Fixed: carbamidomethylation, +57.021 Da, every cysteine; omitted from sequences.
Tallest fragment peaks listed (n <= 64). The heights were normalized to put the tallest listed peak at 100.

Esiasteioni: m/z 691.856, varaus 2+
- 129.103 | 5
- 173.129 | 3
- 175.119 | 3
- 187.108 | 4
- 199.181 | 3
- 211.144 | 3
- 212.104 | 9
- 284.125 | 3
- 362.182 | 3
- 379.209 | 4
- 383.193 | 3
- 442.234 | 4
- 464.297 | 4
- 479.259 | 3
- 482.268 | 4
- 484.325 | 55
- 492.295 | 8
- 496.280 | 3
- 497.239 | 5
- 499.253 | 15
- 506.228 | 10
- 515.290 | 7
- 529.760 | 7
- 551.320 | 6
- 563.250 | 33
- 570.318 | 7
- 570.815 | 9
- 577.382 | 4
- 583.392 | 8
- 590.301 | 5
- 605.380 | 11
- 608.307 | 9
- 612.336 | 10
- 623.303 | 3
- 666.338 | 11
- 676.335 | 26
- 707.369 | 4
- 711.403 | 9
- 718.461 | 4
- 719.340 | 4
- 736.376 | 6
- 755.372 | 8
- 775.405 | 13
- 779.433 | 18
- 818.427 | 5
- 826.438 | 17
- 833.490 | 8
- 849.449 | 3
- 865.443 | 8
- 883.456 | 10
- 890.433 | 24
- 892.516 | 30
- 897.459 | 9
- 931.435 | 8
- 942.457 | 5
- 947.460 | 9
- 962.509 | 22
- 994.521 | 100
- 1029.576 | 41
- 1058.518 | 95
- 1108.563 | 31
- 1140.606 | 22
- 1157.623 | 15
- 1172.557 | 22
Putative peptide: LPNPADVLGPM[Oxidation]DK (confidence 99%)
Elemental formula: C60H99N15O20S
Calculated monoisotopic mass: 1381.6912 Da
Taxon: Toxoplasma gondii
Precursor neutral mass: 1381.697 Da
Interpreted peaks: 994.521 -> y10-CH4SO, 1058.518 -> y10, 563.250 -> y5, 1108.563 -> y11-CH4SO, 676.335 -> y6, 890.433 -> y8, 1172.557 -> y11, 499.253 -> y5-CH4SO, 775.405 -> y7, 506.228 -> y4, 612.336 -> y6-CH4SO, 711.403 -> y7-CH4SO, 608.307 -> b6, 529.760 -> y10++, 129.103 -> y1-H2O, 590.301 -> b6-H2O, 707.369 -> b7, 383.193 -> internal PADV, 211.144 -> b2, 284.125 -> internal PAD, 496.280 -> internal PADVL

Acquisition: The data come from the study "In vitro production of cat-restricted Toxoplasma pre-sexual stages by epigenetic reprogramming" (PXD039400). The study covers Homo sapiens and Toxoplasma gondii RH. Recorded for this sample: strain: RH AP2XII-1 mAID / AP2XI-2 mAID; material: infected human foreskin fibroblast cells; genotype: AP2XII-1 and AP2XI-2 conditional double knockdown (auxin-inducible degron); treatment: indole-3-acetic acid (AP2 depletion); time: 48 h; medium: DMEM with 10% fetal bovine serum. The proteins had been digested by trypsin. Mass spectrometer used: Q Exactive HF.